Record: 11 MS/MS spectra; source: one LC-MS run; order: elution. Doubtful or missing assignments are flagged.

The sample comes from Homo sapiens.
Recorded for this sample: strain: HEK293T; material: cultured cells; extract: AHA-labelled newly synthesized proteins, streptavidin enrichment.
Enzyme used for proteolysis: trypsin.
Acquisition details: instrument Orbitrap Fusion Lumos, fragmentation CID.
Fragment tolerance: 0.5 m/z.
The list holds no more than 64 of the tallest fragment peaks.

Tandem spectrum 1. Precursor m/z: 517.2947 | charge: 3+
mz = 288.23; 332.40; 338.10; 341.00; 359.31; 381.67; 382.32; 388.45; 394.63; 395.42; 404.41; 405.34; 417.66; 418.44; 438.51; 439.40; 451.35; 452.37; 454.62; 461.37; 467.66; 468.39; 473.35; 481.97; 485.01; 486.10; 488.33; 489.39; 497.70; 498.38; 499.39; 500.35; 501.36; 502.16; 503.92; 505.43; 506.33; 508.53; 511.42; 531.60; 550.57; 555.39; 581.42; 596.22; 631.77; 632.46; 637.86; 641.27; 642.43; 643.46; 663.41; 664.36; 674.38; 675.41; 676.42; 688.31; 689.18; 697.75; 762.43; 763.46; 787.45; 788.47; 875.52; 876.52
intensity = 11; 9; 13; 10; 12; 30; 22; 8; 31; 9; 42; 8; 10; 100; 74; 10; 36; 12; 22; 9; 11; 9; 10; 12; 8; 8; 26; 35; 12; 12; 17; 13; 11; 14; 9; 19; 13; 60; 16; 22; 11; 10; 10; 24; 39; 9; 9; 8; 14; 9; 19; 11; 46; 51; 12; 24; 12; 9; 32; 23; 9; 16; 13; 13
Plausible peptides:
1. [+304.2071]-ASEAVLWEALR picked at isotope +1 (confidence 90%)
Order taken from the database: A1-A4, L10-R11
Ion assignments: 438.51 b6++; 674.38 y5; 631.77 b9++; 762.43 b5; 394.63 y6++; 381.67 b5++; 488.33 y4; 531.60 b7++; 663.41 b4; 875.52 b6; 359.31 y3; 288.23 y2; 787.45 y6

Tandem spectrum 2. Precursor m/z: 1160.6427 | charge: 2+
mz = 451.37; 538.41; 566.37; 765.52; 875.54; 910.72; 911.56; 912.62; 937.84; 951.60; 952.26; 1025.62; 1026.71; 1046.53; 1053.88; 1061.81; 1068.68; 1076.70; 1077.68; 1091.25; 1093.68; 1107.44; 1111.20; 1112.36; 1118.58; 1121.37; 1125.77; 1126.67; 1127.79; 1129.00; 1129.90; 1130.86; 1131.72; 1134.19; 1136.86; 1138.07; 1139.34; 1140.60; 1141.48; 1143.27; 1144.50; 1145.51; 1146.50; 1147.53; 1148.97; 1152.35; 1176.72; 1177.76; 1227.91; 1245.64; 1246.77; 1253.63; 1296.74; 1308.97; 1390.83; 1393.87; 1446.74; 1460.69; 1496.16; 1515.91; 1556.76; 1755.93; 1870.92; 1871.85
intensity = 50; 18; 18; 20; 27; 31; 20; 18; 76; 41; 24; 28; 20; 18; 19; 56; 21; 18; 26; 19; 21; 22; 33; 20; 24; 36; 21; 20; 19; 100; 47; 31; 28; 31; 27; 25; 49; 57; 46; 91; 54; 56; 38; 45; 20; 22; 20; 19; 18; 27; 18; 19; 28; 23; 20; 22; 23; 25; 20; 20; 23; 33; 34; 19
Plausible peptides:
1. [+304.2071]-NFPQ[+0.9840]TALVSFATTGEK[+304.2071] (confidence 25%)
2. [+304.2071]-SEFIRHQRSHTGEK[+304.2071] (confidence 20%)
3. [+304.2071]-MEPPGGSLGPGRGTRDK[+304.2071] (confidence 10%)
4. [+304.2071]-NFPQTALVSFATTGEK[+304.2071] picked at isotope +1 (confidence 5%)
Ion assignments, taking the likeliest candidate: 451.37 y1; 951.60 y15++; 910.72 y6; 1245.64 b9-H2O; 875.54 b5-H2O; 1077.68 b7; 1393.87 b10-NH3; 1176.72 b8; 911.56 y6 isotope; 538.41 a2; 566.37 b2

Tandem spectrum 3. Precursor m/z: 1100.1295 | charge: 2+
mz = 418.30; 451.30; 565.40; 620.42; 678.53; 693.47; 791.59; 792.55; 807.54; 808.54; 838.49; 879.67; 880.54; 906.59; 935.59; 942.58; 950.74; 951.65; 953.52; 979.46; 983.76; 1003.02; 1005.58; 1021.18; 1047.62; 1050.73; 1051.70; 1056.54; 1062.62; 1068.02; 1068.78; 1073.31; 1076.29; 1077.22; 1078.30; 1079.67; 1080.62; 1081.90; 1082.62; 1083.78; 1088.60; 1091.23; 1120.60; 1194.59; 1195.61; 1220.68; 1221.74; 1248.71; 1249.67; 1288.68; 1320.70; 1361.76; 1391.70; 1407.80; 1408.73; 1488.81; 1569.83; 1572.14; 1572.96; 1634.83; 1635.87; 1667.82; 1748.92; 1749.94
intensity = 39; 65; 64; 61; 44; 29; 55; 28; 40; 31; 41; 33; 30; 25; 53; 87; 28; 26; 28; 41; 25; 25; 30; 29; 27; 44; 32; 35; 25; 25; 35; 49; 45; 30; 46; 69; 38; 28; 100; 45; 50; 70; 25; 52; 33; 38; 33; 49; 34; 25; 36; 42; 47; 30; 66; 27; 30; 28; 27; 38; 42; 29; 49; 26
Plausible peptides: unknown

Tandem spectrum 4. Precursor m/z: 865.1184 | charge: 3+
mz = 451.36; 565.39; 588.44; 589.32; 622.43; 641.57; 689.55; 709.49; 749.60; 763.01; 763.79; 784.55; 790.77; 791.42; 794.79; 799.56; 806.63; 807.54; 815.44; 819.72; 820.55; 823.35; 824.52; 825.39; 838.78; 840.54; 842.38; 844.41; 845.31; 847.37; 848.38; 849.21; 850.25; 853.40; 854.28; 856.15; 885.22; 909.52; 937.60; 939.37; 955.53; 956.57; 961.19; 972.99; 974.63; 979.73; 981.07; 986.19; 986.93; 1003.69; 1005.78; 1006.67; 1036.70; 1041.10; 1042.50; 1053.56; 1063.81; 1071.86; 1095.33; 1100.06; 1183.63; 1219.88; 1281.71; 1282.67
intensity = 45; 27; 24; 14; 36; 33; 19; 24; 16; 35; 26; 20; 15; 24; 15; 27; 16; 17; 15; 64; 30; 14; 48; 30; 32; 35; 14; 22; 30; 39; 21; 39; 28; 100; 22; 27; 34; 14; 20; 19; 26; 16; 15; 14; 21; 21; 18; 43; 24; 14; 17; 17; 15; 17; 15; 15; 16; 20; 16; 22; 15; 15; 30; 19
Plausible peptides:
1. [+304.2071]-LAVTSYNDIQDLMDSGNK[+304.2071] picked at isotope +1 (confidence 80%)
2. [+304.2071]-LAVTSYNDIQ[+0.9840]DLMDSGNK[+304.2071] (confidence 5%)
Ion assignments, taking the likeliest candidate: 819.72 b12++; 824.52 y5; 451.36 y1; 986.19 b15++; 622.43 y3; 763.01 b11++; 885.22 b13++; 641.57 b9++; 825.39 y5 isotope; 1281.71 b9; 565.39 y2; 955.53 y6; 588.44 b3; 709.49 y4; 689.55 b4; 1282.67 b9 isotope; 956.57 y6 isotope; 1183.63 y8; 1053.56 b7

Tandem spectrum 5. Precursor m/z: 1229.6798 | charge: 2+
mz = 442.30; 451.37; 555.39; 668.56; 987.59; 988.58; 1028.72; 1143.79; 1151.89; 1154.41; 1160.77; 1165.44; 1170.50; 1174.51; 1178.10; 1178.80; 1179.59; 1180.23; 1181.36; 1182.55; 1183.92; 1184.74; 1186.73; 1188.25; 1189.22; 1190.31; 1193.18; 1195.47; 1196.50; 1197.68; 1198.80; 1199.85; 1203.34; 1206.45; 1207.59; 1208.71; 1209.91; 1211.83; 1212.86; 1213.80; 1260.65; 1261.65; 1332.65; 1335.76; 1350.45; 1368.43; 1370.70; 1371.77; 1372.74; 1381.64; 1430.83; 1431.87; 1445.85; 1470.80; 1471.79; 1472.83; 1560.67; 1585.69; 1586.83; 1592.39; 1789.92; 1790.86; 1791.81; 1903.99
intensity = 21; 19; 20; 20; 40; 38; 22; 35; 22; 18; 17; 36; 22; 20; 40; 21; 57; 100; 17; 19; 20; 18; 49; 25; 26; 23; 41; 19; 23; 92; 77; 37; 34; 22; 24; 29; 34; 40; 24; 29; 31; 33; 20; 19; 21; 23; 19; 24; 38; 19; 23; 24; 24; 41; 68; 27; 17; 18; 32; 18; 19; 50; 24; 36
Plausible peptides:
1. [+304.2071]-HILGFDTGDAVLNEAAQ[+0.9840]ILR (confidence 40%)
2. [+304.2071]-HILGFDTGDAVLN[+0.9840]EAAQILR (confidence 40%)
Ion assignments, taking the likeliest candidate: 1471.79 y14; 1790.86 y17; 987.59 b6; 1903.99 y18; 1586.83 y15; 1260.65 b9; 1472.83 y14 isotope; 1431.87 b11 isotope; 1791.81 y17 isotope; 1430.83 b11; 1028.72 y9; 442.30 b1; 555.39 b2; 668.56 b3; 1370.70 y13

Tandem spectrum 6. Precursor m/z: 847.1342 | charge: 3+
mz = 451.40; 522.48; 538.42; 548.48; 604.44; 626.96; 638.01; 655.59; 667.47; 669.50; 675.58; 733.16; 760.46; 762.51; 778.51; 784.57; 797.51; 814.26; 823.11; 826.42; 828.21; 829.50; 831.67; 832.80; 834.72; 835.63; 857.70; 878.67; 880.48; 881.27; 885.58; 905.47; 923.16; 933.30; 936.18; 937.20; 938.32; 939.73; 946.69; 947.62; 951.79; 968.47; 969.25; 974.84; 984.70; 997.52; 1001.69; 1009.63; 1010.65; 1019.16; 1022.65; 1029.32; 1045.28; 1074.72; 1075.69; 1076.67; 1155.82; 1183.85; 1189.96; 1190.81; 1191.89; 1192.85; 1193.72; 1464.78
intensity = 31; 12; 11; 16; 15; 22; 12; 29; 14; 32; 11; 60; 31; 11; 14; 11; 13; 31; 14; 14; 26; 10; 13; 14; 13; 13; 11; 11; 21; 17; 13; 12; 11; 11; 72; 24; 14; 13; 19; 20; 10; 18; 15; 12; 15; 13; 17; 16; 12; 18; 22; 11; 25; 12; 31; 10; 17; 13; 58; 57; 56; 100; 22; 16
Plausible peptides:
1. [+304.2071]-SLVASLAEPDFVVTDFAK[+304.2071] with a sodium ion in place of a proton (+21.982 Da); the site is not settled (confidence 90%)
Ion assignments: 936.18 b15++; 733.16 y10++; 669.50 y3; 1075.69 b8; 451.40 y1; 655.59 b10++; 828.21 b13++; 1045.28 b17++; 946.69 b7; 968.47 y15++; 1464.78 y10; 984.70 y6; 604.44 b3; 778.51 b12++; 797.51 y11++; 885.58 y5; 1074.72 y17++; 522.48 y2; 784.57 y4; 933.30 y14++; 857.70 b6-H2O; 762.51 b5; 878.67 b14++; 675.58 b4; 1076.67 b8 isotope

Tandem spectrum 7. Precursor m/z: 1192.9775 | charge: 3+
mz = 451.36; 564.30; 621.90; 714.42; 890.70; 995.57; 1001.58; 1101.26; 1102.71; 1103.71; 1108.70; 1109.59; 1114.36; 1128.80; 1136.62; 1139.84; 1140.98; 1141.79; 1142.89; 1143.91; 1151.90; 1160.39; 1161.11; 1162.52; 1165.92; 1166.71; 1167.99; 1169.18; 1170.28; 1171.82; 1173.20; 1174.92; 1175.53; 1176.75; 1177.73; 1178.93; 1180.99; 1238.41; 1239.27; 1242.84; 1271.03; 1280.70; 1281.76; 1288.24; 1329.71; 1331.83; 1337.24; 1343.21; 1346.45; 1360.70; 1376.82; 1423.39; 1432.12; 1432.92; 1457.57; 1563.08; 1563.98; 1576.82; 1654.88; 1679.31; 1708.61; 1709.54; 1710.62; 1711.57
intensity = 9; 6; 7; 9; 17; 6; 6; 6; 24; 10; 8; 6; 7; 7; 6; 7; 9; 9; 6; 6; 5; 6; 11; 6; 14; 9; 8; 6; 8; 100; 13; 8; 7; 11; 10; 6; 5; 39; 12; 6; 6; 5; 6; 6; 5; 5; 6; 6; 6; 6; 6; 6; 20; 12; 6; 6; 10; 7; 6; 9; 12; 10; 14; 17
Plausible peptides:
1. [+304.2071]-M[+15.9949]YVPALIFGQLLTSSNYDDDEK[+304.2071]K[+304.2071] picked at isotope +1 (confidence 60%)
Ion assignments: 1432.12 y20++; 1161.11 y15++; 451.36 y1; 714.42 b3; 1108.70 b7; 621.90 y5++; 1109.59 b7 isotope; 1101.26 b17-H2O++; 1563.08 y22++; 995.57 b6; 1242.84 y5

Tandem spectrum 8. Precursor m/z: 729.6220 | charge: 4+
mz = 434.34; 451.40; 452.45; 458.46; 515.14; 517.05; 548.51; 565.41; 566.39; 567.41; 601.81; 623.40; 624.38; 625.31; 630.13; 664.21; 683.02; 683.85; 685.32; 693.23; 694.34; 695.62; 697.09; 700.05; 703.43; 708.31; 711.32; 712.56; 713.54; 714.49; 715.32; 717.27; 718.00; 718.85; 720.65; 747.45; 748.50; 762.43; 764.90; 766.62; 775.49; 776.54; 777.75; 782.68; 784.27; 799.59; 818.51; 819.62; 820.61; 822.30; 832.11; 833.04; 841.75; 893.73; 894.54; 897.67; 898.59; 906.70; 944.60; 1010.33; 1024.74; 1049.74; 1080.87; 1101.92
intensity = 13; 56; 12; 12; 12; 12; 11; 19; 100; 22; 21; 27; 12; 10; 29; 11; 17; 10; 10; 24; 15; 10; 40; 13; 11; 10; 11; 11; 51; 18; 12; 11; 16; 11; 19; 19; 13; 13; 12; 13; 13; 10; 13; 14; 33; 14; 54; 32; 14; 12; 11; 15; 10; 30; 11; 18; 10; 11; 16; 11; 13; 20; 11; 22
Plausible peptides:
1. [+304.2071]-EPSEAPITFDADSFLNYFDK[+304.2071] picked at isotope +1 (confidence 85%)
2. [+304.2071]-EPSEAPITFDADSFLN[+0.9840]YFDK[+304.2071] (confidence 5%)
Order taken from the database: P2-E4, P6-T8, F9-D10, A11-S13, L15-Y17
Ion assignments, taking the likeliest candidate: 566.39 y2; 451.40 y1; 818.51 b5; 713.54 y3; 819.62 b5 isotope; 893.73 y12++; 567.41 y2 isotope; 747.45 b4; 714.49 y3 isotope; 833.04 b13++; 762.43 y10++; 434.34 b1; 452.45 y1 isotope; 906.70 b14++

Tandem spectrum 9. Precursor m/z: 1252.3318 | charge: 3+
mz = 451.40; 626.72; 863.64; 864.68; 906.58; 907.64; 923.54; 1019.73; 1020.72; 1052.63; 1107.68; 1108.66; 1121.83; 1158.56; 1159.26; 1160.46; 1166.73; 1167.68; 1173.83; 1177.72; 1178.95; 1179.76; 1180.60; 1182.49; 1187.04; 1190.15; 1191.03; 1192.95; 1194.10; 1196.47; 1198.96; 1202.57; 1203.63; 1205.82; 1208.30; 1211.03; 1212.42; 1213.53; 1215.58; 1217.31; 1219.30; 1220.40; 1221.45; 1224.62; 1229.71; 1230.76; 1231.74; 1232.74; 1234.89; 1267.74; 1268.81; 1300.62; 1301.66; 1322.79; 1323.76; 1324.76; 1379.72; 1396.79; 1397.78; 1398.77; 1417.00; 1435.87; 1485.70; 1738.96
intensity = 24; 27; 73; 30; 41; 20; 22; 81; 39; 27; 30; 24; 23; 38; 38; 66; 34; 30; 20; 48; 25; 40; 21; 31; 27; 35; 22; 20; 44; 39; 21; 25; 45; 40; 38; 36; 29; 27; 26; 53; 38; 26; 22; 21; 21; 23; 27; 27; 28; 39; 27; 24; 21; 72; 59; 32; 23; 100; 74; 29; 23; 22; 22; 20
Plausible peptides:
1. [+304.2071]-SSLN[+0.9840]TVIFTEPDFSYLEALAPYQPLAMK[+304.2071] (confidence 60%)
2. [+304.2071]-SSLNTVIFTEPDFSYLEALAPYQPLAMK[+304.2071] picked at isotope +1 (confidence 25%)
Ion assignments, taking the likeliest candidate: 863.64 y5; 1322.79 y9; 1160.46 b18++; 1323.76 y9 isotope; 1217.31 b19++; 1179.76 y18++; 1208.30 b19-H2O++; 864.68 y5 isotope; 626.72 y8++; 451.40 y1; 1379.72 b10-H2O; 1435.87 y10; 1738.96 b13-H2O

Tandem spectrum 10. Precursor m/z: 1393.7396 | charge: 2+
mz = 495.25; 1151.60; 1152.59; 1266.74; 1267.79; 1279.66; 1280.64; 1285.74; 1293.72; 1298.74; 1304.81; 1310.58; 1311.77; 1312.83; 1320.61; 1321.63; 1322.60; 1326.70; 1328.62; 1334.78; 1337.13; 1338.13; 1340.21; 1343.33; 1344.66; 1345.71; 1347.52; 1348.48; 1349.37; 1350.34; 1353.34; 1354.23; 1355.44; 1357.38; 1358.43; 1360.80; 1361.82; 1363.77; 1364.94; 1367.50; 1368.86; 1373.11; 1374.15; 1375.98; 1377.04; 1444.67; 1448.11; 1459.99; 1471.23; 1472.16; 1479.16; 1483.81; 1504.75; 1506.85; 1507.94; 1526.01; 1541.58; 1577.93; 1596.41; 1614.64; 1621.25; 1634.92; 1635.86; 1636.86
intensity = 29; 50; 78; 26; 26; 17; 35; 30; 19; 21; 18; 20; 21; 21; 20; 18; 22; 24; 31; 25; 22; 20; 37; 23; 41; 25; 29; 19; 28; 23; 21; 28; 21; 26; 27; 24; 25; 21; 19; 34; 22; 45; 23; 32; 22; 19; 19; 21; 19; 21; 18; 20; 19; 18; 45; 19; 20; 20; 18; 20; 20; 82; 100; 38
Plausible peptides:
1. [+304.2071]-ATLVLNSLQDFQPELFGLPSYE picked at isotope +1 (confidence 20%)
2. [+304.2071]-ATLVLN[+0.9840]SLQDFQPELFGLPSYE (confidence 10%)
Ion assignments, taking the likeliest candidate: 1635.86 b12 isotope; 1634.92 b12; 1151.60 y10; 495.25 y4; 1541.58 y13; 1506.85 b11; 1279.66 y11

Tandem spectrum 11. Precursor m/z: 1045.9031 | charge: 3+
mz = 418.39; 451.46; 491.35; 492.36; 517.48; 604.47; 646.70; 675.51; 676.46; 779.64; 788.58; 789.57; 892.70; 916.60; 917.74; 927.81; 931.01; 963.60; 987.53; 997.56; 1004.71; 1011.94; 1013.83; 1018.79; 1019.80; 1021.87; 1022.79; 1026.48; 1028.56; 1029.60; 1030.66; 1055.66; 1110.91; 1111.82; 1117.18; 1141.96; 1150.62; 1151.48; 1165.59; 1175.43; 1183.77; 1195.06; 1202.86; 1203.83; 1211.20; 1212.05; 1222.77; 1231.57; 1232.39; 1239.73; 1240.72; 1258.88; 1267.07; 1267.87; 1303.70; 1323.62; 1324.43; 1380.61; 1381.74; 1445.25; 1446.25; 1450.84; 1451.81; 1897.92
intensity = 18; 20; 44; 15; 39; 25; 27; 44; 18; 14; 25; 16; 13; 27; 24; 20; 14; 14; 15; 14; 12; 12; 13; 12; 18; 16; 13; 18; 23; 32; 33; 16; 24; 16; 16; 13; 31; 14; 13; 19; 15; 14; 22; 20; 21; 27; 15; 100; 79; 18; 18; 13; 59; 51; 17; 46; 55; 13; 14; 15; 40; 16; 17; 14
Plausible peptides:
1. [+304.2071]-LVPSLLQFTFSEDDPILQIAIDNSR (confidence 99%)
Order taken from the database: P3-L6, T9-F10, S11-D14, D22-R25
Ion assignments: 1231.57 b19++; 1267.07 b20++; 1323.62 b21++; 491.35 y4; 675.51 y6; 517.48 b2; 1029.60 y9; 916.60 y8; 604.47 y5; 788.58 y7; 1110.91 b17++; 1202.86 b8; 1203.83 b8 isotope; 927.81 b6; 1239.73 y11; 676.46 y6 isotope; 1240.72 y11 isotope; 418.39 b1; 1450.84 b10; 1055.66 b7; 789.57 y7 isotope; 492.36 y4 isotope; 997.56 b15++